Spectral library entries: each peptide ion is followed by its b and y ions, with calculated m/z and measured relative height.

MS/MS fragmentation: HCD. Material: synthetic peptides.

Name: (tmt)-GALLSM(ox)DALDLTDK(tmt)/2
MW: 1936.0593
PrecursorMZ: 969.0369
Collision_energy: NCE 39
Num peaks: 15
287.192 170 b1
358.229 509 b2
376.276 999 y1
471.313 729 b3
491.303 200 y2
584.397 430 b4
592.350 200 y3
671.429 220 b5
705.434 460 y4
820.461 170 y5
933.545 110 y6
1004.583 240 y7
1119.609 90 y8
1232.639 50 b10
1345.724 20 b11

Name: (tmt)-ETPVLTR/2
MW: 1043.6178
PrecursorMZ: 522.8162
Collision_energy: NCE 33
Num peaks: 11
175.119 999 y1
276.167 80 y2
359.213 380 b1
389.251 30 y3
460.260 420 b2
488.319 20 y4
585.372 300 y5
656.382 759 b4
686.420 330 y6
769.466 679 b5
870.513 380 b6

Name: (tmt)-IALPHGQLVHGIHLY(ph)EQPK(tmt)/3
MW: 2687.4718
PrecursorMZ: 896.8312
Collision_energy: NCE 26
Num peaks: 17
343.254 280 b1
376.276 410 y1
414.291 340 b2
473.328 999 y2
527.375 789 b3
530.329 230 b8^2
648.393 460 b10^2
676.904 330 b11^2
697.358 669 y9^2
765.887 589 y10^2
801.975 360 b13^2
815.421 549 y11^2
1044.553 380 b16^2
1081.559 939 y16^2
1086.543 310 y6
1108.583 470 b17^2
1223.602 420 y7

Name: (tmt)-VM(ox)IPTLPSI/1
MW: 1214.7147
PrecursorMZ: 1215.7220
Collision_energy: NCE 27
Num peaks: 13
316.187 80 y3
329.239 60 b1
429.271 20 y4
476.274 150 b2
589.358 669 b3
627.371 140 y6
686.411 20 b4
740.455 40 y7
787.459 140 b5
887.491 20 y8
900.543 999 b6
997.595 20 b7
1084.627 40 b8

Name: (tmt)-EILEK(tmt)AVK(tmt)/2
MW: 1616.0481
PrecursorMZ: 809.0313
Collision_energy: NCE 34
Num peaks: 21
359.213 999 b1
376.276 769 y1
452.323 150 y4^2
472.297 579 b2
475.344 300 y2
516.845 70 y5^2
536.344 110 b5^2
546.381 370 y3
571.863 160 b6^2
573.387 80 y6^2
585.381 410 b3
621.397 70 b7^2
629.929 180 y7^2
714.424 470 b4
903.639 280 y4
1032.682 200 y5
1071.681 460 b5
1142.719 360 b6
1145.766 240 y6
1241.787 200 b7
1258.850 190 y7

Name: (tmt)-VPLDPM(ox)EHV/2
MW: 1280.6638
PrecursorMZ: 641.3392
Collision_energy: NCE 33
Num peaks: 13
255.145 350 y2
329.239 509 b1
384.188 70 y3
531.223 10 y4
539.375 40 b3
582.800 110 b8^2
628.276 350 y5
654.402 999 b4
743.303 10 y6
751.455 10 b5
898.491 30 b6
953.440 70 y8
1027.533 80 b7

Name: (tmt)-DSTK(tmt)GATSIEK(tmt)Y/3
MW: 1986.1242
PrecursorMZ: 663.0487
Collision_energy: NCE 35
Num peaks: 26
182.081 38 y1
345.197 999 b1
432.229 170 b2
445.771 339 b4^2
474.282 302 b5^2
509.800 565 b6^2
533.277 113 b3
539.339 565 y2
560.324 452 b7^2
603.840 641 b8^2
660.382 264 b9^2
668.382 377 y3
724.904 471 b10^2
727.935 94 y9^2
778.458 94 y10^2
781.466 132 y4
821.974 434 y11^2
868.498 170 y5
890.535 19 b4
947.556 19 b5
969.545 151 y6
1018.593 38 b6
1040.583 57 y7
1097.604 151 y8
1119.641 38 b7
1206.673 38 b8

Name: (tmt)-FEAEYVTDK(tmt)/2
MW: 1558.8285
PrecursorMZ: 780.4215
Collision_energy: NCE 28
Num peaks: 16
376.276 999 y1
377.239 200 b1
491.303 100 y2
506.281 280 b2
577.318 110 b3
592.350 200 y3
691.419 120 y4
706.361 230 b4
854.482 110 y5
869.424 110 b5
968.493 90 b6
983.525 40 y6
1054.562 70 y7
1069.540 20 b7
1183.604 50 y8
1184.567 160 b8

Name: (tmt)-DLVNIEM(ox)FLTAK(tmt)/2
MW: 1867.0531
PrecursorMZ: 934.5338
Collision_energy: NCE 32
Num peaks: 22
345.197 689 b1
376.276 659 y1
447.313 549 y2
458.281 719 b2
548.361 629 y3
557.350 999 b3
661.445 310 y4
671.393 709 b4
784.477 569 b5
808.513 280 y5
913.519 450 b6
955.548 130 y6
1060.555 100 b7
1084.591 190 y7
1197.675 70 y8
1207.623 90 b8
1311.718 180 y9
1320.707 90 b9
1410.786 90 y10
1421.755 60 b10
1492.792 30 b11
1523.870 40 y11

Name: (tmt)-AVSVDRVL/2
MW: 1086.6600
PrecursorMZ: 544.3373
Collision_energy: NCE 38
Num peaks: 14
132.102 110 y1
231.170 140 y2
301.207 390 b1
387.271 799 y3
400.276 280 b2
429.256 999 b6^2
478.790 200 b7^2
487.308 619 b3
502.298 30 y4
586.376 350 b4
601.367 40 y5
688.399 190 y6
701.403 609 b5
787.467 300 y7

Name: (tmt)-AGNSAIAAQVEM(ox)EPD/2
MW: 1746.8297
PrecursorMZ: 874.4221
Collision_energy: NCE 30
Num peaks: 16
134.045 80 y1
231.098 999 y2
301.207 20 b1
360.140 40 y3
472.272 30 b3
507.176 40 y4
559.304 60 b4
630.341 240 b5
743.425 430 b6
814.462 330 b7
885.499 310 b8
1013.558 420 b9
1112.626 230 b10
1241.669 170 b11
1388.704 50 b12
1517.747 140 b13